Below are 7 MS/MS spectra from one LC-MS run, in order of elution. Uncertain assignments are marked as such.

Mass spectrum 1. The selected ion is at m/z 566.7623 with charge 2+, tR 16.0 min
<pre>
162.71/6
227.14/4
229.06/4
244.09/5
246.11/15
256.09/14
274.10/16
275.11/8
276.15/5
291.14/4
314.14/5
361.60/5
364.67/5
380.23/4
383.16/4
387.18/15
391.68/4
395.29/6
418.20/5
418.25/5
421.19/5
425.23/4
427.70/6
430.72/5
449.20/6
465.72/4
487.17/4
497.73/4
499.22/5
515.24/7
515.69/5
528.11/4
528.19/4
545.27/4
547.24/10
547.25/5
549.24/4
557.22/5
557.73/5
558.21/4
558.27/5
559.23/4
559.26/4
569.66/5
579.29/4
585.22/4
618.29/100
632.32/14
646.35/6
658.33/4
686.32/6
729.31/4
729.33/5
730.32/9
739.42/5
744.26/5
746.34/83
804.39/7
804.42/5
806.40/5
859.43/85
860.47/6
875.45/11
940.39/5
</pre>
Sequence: [+57.0215]-SEIQAEQDR
Reliability: 0.70
Not ruled out: none found
Fragment annotation: {"internal QD": 244.09, "a2": 246.11, "b2-H2O": 256.09, "b2": 274.10, "y6-H2O++": 364.67, "b3": 387.18, "y3": 418.20, "b4": 515.24, "y4": 547.24, "y5": 618.29, "y6-NH3": 729.31, "y6": 746.34, "y7": 859.43, "b8-H2O": 940.39}

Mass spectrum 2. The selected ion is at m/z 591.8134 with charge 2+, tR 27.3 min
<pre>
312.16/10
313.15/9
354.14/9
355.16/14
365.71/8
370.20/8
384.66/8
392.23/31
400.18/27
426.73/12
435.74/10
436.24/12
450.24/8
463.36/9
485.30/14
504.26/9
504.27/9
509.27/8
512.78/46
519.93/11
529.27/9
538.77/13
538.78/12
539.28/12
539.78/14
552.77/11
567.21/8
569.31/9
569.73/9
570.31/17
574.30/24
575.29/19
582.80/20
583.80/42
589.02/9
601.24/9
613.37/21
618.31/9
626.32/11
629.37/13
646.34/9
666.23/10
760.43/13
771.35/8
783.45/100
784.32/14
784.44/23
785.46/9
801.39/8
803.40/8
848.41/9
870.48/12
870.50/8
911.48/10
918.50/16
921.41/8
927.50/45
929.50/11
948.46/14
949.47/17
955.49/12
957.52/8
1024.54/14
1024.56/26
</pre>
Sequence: [+57.0215]-TPGSPGNLQVR
Reliability: 0.85
Not ruled out: none found
Fragment annotation: {"b3": 313.15, "y7++": 392.23, "b4": 400.18, "y8-H2O++": 426.73, "y8++": 435.74, "y10-NH3++": 504.26, "y10++": 512.78, "p-H2O++": 582.80, "y5": 629.37, "y7": 783.45, "y8": 870.48, "y9": 927.50, "y10": 1024.56}

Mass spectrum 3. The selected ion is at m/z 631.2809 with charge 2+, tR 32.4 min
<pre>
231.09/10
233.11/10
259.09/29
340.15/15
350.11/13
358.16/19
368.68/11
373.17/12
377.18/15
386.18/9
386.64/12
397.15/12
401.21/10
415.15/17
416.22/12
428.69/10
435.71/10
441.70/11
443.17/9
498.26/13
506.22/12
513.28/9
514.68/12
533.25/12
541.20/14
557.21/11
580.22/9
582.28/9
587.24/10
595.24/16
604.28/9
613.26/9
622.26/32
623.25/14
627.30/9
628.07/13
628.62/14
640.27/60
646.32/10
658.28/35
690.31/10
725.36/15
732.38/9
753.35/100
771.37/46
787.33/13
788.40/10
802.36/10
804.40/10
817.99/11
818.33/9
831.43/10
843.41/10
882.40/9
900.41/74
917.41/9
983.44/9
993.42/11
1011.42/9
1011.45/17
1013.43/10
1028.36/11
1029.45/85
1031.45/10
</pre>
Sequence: [+57.0215]-GGSGSGPTIEEVD
Reliability: 0.30
Not ruled out: none found
Fragment annotation: {"y2": 233.11, "internal EE": 259.09, "y5": 604.28, "b8-H2O": 640.27, "b8": 658.28, "b9-H2O": 753.35, "b9": 771.37, "b10-H2O": 882.40, "b10": 900.41, "b11-H2O": 1011.45, "b11": 1029.45}

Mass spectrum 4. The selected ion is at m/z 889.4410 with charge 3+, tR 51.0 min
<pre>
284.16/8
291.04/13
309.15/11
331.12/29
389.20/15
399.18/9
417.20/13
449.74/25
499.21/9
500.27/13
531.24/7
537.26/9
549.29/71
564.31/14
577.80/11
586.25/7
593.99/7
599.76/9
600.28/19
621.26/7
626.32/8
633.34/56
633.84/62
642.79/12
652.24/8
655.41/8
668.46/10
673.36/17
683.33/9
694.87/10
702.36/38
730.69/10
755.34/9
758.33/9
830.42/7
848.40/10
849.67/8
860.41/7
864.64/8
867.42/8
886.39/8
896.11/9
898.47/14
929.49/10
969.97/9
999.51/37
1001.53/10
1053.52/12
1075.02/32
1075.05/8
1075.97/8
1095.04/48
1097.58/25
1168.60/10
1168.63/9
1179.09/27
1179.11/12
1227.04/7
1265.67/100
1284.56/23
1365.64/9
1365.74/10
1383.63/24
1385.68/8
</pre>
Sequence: [+57.0215]-GDTPASATAGDTLSVPAPAVQPEESLK
Reliability: 0.35
Not ruled out: none found
Fragment annotation: {"internal SVP": 284.16, "b3": 331.12, "internal DTLS": 417.20, "b5": 499.21, "y10++": 549.29, "b6": 586.25, "y12++": 633.34, "y12++ 13C": 633.84, "y6": 702.36, "b8": 758.33, "y7": 830.42, "b10": 886.39, "y8": 929.49, "y10": 1097.58, "y24++": 1168.60, "y11": 1168.63, "y12": 1265.67, "b14-H2O": 1284.56, "b15-H2O": 1383.63}

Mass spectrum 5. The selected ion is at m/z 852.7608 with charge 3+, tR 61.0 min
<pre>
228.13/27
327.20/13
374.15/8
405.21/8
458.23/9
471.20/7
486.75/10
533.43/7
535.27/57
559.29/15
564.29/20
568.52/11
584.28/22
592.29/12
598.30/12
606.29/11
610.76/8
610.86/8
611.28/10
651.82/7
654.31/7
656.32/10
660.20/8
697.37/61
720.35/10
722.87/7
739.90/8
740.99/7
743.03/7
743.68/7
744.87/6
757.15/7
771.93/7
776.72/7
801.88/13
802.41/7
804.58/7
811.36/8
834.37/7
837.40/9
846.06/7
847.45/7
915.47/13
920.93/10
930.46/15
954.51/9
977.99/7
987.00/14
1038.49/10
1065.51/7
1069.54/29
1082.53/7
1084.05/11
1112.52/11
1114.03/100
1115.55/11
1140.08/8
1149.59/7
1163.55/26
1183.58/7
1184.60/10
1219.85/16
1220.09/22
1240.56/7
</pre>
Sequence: VC[+57.0215]NPIISGLYQGAGGPGPGGFGAQGPK
Reliability: 0.90
Not ruled out: none found
Fragment annotation: {"b3": 374.15, "y10++": 458.23, "b4": 471.20, "y11++": 486.75, "y12++": 535.27, "b5": 584.28, "y14++": 592.29, "y16++": 656.32, "b6": 697.37, "y17++": 720.35, "y18++": 801.88, "y10": 915.47, "y21++": 930.46, "b9": 954.51, "y22-H2O++": 977.99, "y22++": 987.00, "y12": 1069.54, "y25-H2O++": 1140.08, "y14": 1183.58, "y26-H2O++": 1220.09}

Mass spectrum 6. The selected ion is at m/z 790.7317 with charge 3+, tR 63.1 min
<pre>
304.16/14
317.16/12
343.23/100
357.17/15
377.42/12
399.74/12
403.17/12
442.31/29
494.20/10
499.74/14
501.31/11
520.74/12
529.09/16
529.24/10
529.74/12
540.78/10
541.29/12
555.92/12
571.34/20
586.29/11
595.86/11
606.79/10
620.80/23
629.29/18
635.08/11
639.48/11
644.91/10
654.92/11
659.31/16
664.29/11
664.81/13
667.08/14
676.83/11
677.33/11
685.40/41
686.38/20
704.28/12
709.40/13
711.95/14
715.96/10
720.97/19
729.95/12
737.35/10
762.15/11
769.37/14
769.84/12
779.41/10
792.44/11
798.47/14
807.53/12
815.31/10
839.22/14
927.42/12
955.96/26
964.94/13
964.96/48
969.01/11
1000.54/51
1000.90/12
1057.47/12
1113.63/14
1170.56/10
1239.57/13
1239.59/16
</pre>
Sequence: [+57.0215]-DKLDGNELDLSLSDLNEVPVK
Reliability: 0.35
Not ruled out: D[+57.0215]KLDGNELDLSLSDLNEVPVK (0.10); DKLD[+57.0215]GNELDLSLSDLNEVPVK (0.05)
Fragment annotation for the leading candidate: {"y3": 343.23, "y7++": 399.74, "y4": 442.31, "b9++": 529.24, "b9++ 13C": 529.74, "y5": 571.34, "b5": 586.29, "b11-NH3++": 620.80, "b11++": 629.29, "b12-H2O++": 676.83, "b12-NH3++": 677.33, "y6": 685.40, "y7": 798.47, "b17-H2O++": 955.96, "b17++": 964.96, "y9": 1000.54, "b9": 1057.47, "y10": 1113.63, "b10": 1170.56, "b11-H2O": 1239.59}

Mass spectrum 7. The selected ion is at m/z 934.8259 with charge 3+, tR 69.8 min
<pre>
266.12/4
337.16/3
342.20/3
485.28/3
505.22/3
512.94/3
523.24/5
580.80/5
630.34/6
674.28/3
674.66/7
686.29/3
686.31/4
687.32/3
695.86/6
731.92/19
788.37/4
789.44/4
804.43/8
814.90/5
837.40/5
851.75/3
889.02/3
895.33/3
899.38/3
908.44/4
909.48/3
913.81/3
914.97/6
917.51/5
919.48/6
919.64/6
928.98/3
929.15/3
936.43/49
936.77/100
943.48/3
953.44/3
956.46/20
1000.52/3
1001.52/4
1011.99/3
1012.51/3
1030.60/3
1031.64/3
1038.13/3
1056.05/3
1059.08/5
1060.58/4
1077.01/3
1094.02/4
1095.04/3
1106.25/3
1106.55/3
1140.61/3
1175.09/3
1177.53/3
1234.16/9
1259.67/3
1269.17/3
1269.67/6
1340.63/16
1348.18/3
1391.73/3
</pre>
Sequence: [+57.0215]-HAAWYPSEILDPHVVLLTSDNVIR
Reliability: 0.30
Not ruled out: H[+57.0215]AAWYPSEILDPHVVLLTSDNVIR (0.10)
Fragment annotation for the leading candidate: {"b2": 266.12, "b3": 337.16, "internal ILD": 342.20, "b4-H2O": 505.22, "b4": 523.24, "b5": 686.31, "y13++": 731.92, "y14++": 789.44, "y7": 804.43, "b14++": 837.40, "y8": 917.51, "p-NH3+++": 929.15, "b16++": 943.48, "y9": 1030.60, "y19++": 1059.08, "y20++": 1140.61, "y22++": 1269.17, "y22++ 13C": 1269.67, "b11": 1340.63}

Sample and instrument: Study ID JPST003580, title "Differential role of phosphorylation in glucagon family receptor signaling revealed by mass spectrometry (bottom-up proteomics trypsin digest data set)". The sample was sourced from Homo sapiens. Sample conditions: strain: FreeStyle 293-F; material: cells; treatment: biotinylated GCGR agonist; dose: 1 µM; time: 10 min. Protease for the digest: trypsin.